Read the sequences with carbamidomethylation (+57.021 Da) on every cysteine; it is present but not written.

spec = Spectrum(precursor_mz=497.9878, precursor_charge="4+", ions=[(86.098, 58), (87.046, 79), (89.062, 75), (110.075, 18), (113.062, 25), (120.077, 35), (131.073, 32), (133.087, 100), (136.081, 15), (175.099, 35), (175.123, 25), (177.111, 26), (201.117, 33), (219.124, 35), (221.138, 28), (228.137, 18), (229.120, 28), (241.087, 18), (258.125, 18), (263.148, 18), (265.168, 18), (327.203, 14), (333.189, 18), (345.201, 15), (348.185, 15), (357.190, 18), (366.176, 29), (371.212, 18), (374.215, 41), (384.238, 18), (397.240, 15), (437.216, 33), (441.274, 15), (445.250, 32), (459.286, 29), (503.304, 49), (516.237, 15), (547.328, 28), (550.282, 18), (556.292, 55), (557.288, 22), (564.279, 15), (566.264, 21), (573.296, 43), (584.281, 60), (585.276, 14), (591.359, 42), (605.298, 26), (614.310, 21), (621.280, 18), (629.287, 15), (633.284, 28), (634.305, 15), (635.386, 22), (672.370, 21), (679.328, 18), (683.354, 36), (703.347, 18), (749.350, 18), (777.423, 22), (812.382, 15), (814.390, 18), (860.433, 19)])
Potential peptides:
* HDIAFVEFDNEVQAGAAR - 90%
Mods: none | Monoisotopic mass: 1987.9388 Da | Protein match: U1 small nuclear ribonucleoprotein A (SNRPA, P09012) | Precursor neutral mass: 1987.922 Da | Order not shown by the fragments: H1-I3, F8-E11, V12-Q13, G15-R18
Peaks accounted for:
86.098,imm(L/I)
357.190,y4-NH3
366.176,b3
374.215,y4
437.216,b4
445.250,y5
556.292,y6-NH3
566.264,b5-H2O
584.281,b5
672.370,y7
683.354,b6
703.347,y13++
812.382,b7
860.433,y16-NH3++

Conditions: The sample derives from Homo sapiens. Experimental condition: strain: 201B7 induced pluripotent stem cell line (passage 32); material: cell lysate tryptic digest. The proteins had been digested by trypsin. MS instrument: TripleTOF 5600.